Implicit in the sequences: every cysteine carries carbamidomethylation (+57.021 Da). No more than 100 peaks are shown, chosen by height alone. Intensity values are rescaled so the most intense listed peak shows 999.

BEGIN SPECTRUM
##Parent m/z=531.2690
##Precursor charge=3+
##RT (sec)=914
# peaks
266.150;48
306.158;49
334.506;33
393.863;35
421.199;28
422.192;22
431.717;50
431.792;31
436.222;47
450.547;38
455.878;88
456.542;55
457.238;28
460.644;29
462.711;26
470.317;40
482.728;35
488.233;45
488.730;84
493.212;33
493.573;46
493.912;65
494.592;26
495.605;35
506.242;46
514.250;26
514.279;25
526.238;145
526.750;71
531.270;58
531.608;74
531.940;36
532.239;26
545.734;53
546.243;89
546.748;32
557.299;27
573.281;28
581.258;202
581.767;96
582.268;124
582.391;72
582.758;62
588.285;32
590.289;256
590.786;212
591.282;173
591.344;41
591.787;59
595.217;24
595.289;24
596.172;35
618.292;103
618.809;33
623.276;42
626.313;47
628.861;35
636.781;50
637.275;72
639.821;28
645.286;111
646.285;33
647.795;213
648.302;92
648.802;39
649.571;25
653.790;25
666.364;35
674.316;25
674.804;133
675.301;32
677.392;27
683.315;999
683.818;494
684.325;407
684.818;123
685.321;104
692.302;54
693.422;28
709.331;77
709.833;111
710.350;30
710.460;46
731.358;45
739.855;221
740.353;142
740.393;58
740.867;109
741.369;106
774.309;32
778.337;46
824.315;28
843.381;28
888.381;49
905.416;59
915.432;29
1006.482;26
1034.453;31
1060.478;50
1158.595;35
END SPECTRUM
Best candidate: LLADKEREMAEMR (very high, 99%)
Molecular formula: C65H114N20O22S2
Theoretical neutral mass: 1590.7858 Da
Share of listed intensity explained: 59%
Bond coverage: 9 of 12
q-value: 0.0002
Precursor neutral mass: 1590.785 Da
Order not fixed by the main ion series: E6-E8, A10-E11
Peak labels: 306.158 is y(2)+, 455.878 is y(11)+++, 488.233 is y(4)-H2O+, 493.573 is y(12)+++, 493.912 is y(12)+++ isotope, 506.242 is y(4)+, 526.238 is y(8)++, 531.270 is p+++, 531.608 is p+++ isotope, 531.940 is p+++ 2nd isotope, 581.767 is y(9)-NH3++, 582.268 is y(9)-NH3++ isotope, 590.289 is y(9)++, 590.786 is y(9)++ isotope, 591.282 is y(9)++ 2nd isotope, 591.787 is y(9)++ 3rd isotope, 637.275 is y(5)+, 647.795 is y(10)++, 648.302 is y(10)++ isotope, 648.802 is y(10)++ 2nd isotope, 674.316 is y(11)-H2O++, 674.804 is y(11)-NH3++, 675.301 is y(11)-NH3++ isotope, 683.315 is y(11)++, 683.818 is y(11)++ isotope, 684.325 is y(11)++ 2nd isotope, 709.331 is b(12)++, 709.833 is b(12)++ isotope, 731.358 is y(12)-NH3++, 739.855 is y(12)++, 740.353 is y(12)++ isotope, 1034.453 is y(8)-NH3+

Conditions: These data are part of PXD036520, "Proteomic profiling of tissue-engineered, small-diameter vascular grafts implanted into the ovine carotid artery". Derived from Ovis aries. Proteolytic enzyme: trypsin. The instrument used was timsTOF Pro.